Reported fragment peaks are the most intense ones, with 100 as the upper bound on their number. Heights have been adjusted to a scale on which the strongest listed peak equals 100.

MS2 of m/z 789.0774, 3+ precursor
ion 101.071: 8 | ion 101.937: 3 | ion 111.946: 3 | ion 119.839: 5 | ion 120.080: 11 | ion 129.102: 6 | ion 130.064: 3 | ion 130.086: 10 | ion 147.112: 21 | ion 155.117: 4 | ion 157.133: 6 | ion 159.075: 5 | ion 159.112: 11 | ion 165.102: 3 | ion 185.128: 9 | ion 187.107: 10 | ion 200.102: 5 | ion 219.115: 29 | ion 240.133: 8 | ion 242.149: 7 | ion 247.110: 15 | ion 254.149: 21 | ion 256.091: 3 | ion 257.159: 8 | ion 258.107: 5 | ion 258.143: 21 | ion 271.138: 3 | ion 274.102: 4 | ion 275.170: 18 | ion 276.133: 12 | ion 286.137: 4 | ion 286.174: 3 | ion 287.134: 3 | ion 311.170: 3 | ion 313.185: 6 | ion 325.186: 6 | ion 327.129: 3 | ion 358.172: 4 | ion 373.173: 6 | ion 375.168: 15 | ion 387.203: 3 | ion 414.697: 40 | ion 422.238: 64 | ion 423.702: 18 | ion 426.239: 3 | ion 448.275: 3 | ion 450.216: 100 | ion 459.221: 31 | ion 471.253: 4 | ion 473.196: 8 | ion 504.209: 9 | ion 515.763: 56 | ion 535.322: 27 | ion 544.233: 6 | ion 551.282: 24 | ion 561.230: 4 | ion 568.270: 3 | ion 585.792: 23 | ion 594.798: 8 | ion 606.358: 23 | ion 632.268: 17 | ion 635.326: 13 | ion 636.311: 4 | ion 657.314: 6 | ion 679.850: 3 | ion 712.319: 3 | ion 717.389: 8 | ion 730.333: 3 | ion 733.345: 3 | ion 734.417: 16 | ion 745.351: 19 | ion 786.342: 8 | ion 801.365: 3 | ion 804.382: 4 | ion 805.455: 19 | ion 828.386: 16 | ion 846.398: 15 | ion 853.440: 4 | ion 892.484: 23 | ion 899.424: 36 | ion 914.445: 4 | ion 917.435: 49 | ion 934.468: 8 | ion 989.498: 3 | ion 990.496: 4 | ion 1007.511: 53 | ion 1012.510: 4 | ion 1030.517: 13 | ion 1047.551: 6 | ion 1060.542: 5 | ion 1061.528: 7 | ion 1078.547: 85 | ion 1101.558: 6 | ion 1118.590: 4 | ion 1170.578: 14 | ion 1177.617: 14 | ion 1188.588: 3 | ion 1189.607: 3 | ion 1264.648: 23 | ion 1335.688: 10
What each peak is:
y1 +K 147.112
y2 +Q 275.170
y3 +F 422.238
y4 +L 535.322
y5 +A 606.358
y6 +Q 734.417
y7 +A 805.455
y8 +S 892.484
y9 +D 1007.511
y10 +A 1078.547
y11 +V 1177.617
y12 +S 1264.648
y13 +A 1335.688
b2 +M[Oxidation]V 247.110
b3 +Q 375.168
b4 +E 504.209
b5 +G 561.230
b6 +A 632.268
b7 +L 745.351
b8 +T 846.398
b9 +A 917.435
b10 +L 1030.517
b11 +A 1101.558
b12 +S 1188.588
y1-H2O 129.102
y1-NH3 130.086
y2-H2O 257.159
y2-NH3 258.143
y6-NH3 717.389
y9-H2O 989.498
y10-H2O 1060.542
y10-NH3 1061.528
b3-CH4SO 311.170
b6-CH4SO 568.270
b8-H2O 828.386
b9-CH4SO 853.440
b9-H2O 899.424
b10-H2O 1012.510
b12-H2O 1170.578
a2 219.115
internal AL-CO 157.133
internal AS 159.075
internal SV-CO 159.112
internal AL 185.128
internal SV 187.107
internal AQ 200.102
internal ADS-H2O 256.091
internal QE 258.107
internal AQA 271.138
internal ADS 274.102
internal FQ 276.133
internal VAD 286.137
internal ALT 286.174
internal SAQ 287.134
internal SAQA 358.172
immonium Q 101.071
immonium F 120.080
y9-H2O M+1 990.496
Top hit: M[Oxidation]VQEGALTALASVADSAQALFQK
Confidence: 99%
Modifications: oxidation on M1 | Elemental formula: C102H169N27O35S | Theoretical neutral mass: 2364.1995 Da | Bond coverage: 21 of 22 | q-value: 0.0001 | Protein: TOG domain-containing protein (AXG93_1440s1130, A0A176W1X6) | Taxon: Marchantia polymorpha | Precursor neutral mass: 2364.210 Da
Another precursor seems to contribute: LQAWSDEDLNAALDELESTLK (3+), giving b2 242.149, b3 313.185, y4 448.275, y8 934.468, y9 1047.551, y10 1118.590

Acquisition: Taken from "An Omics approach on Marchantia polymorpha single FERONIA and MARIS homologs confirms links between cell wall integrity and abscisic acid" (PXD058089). The sample analysed here came from Marchantia polymorpha. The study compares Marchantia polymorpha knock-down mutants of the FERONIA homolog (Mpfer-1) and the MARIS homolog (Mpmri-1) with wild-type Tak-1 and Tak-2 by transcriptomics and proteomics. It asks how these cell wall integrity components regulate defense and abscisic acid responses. Sample conditions: run type: fraction series; material: thallus with rhizoids; pooled conditions: Tak-1, Tak-2, Mpfer-1, Mpmri-1; extract: strong cation exchange fractionation; fraction: SCX fraction 7. Digestion was done with trypsin. Tandem mass spectra were obtained on Q Exactive Plus by means of HCD fragmentation.